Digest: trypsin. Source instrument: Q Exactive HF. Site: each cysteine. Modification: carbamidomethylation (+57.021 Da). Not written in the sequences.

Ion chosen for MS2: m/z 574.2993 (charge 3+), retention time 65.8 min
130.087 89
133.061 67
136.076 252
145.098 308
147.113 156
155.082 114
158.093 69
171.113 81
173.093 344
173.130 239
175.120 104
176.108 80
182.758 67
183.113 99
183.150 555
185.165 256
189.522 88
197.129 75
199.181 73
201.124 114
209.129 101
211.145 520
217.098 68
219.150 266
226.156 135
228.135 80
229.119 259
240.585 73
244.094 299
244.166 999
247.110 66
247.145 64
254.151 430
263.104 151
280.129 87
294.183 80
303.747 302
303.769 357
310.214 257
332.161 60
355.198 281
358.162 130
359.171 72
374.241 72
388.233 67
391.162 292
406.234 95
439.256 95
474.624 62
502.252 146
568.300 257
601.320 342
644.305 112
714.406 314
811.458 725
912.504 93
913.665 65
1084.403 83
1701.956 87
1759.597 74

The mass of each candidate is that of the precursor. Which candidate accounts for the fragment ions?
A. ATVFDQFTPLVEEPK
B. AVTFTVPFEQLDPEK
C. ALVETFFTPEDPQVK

A fits best.

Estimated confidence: 0.99
Explained peaks: y2 (244.166), y7 (811.458), internal PL-28 (183.150), internal PL (211.145), b3-18 (254.151), b2 (173.093), y5 (601.320), y6 (714.406), a2 (145.098), internal DQ (244.094), internal FDQ (391.162), y3-18 (355.198), internal VF-28 (219.150), internal VE (229.119), internal PLV (310.214), prec-18^3 (568.300), internal TV-28 (173.130), y1 (147.113), internal FD (263.104), y4 (502.252), y2-18 (226.156), internal VEE (358.162), internal TV (201.124), b2-18 (155.082), b6-18 (644.305), internal TV-18 (183.113), internal PLVE (439.256), y7^2 (406.234), y8 (912.504), y1-17 (130.087), internal VF (247.145)